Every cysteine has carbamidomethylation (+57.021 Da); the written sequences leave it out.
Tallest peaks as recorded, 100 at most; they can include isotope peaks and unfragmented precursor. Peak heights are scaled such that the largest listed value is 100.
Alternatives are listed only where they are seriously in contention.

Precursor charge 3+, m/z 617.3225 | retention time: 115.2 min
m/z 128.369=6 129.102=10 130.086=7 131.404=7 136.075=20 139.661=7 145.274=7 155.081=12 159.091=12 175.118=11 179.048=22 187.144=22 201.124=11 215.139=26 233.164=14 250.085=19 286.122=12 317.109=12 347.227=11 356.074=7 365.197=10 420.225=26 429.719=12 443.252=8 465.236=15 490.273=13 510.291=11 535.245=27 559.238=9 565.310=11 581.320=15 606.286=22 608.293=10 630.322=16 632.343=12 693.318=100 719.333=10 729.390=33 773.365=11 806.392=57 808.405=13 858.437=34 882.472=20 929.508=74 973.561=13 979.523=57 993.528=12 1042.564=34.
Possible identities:
- WFDVIFLAEEKEAPR | 0.90
Modifications: none | Explained intensity: 19% | Backbone bonds with an ion: 5 of 14 | Protein: G protein-coupled receptor 89B (Gpr89b, A0ABK0LFV2) | Location: 425-439 | Taxon: Rattus norvegicus | Precursor neutral mass: 1848.946 Da | Order taken from the database: W1-F6, E10-P14
Annotated peaks:
y1: 175.118
y6: 729.390
y6²⁺: 365.197
y7: 858.437
y7²⁺: 429.719
y8²⁺: 465.236
y9: 1042.564
b6: 808.405
immonium W: 159.091
Further peaks fit a co-eluting peptide: TILESNDVPGMLAYSLK, charge 3, m/z 617.66; its peaks: b2 215.139, y3 347.227, y4 510.291, b7 773.365, y8 882.472, y9 979.523

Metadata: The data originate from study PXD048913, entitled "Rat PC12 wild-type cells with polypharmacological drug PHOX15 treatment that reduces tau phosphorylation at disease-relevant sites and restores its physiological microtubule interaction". The sample derives from Rattus norvegicus. Protease used: trypsin. Spectra from Q Exactive.